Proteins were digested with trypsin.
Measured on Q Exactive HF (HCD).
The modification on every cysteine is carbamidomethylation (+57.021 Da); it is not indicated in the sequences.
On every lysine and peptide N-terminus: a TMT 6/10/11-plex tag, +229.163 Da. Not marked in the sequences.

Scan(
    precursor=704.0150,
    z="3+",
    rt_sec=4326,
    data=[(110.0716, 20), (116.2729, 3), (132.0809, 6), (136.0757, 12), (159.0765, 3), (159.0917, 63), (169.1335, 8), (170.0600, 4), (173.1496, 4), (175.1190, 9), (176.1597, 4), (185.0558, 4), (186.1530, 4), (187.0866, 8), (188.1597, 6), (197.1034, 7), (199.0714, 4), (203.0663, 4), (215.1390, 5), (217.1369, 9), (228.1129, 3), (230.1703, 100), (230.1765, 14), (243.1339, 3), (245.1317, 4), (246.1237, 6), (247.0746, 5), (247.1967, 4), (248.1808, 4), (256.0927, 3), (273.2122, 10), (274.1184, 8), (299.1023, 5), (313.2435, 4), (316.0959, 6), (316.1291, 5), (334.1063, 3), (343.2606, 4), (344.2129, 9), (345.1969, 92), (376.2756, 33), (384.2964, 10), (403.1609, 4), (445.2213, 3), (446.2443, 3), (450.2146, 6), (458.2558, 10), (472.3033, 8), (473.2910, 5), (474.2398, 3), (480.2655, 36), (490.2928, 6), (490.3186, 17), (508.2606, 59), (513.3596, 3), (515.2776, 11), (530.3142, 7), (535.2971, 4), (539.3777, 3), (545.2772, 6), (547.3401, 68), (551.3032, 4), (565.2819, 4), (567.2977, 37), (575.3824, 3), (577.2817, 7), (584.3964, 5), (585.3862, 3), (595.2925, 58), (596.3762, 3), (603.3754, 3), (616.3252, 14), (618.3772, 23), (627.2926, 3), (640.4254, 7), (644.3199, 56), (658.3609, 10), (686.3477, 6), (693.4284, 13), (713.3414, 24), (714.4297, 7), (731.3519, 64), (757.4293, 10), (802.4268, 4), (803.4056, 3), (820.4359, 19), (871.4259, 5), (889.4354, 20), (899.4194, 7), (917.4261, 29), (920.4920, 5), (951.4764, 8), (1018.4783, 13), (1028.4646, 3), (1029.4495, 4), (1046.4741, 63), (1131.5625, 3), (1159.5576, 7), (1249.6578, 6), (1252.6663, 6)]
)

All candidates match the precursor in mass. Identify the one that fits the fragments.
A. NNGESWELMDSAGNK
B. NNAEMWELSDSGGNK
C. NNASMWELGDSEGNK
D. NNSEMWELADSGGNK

Pick A, NNGESWELMDSAGNK.

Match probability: 99%
Ions assigned: [(159.0917, "imm W"), (230.1703, "whole tag"), (316.0959, "int MDS-H2O"), (334.1063, "int MDS"), (344.2129, "b1"), (376.2756, "y1"), (403.1609, "int ESW"), (458.2558, "b2"), (473.2910, "y2-NH3"), (490.3186, "y2"), (515.2776, "b3"), (530.3142, "y3-NH3"), (547.3401, "y3"), (616.3252, "a4"), (618.3772, "y4"), (627.2926, "b4-NH3"), (644.3199, "b4"), (713.3414, "b5-H2O"), (731.3519, "b5"), (802.4268, "y6-H2O"), (803.4056, "y6-NH3"), (820.4359, "y6"), (889.4354, "a6"), (899.4194, "b6-H2O"), (917.4261, "b6"), (951.4764, "y7"), (1018.4783, "a7"), (1028.4646, "b7-H2O"), (1029.4495, "b7-NH3"), (1046.4741, "b7"), (1131.5625, "a8"), (1159.5576, "b8")]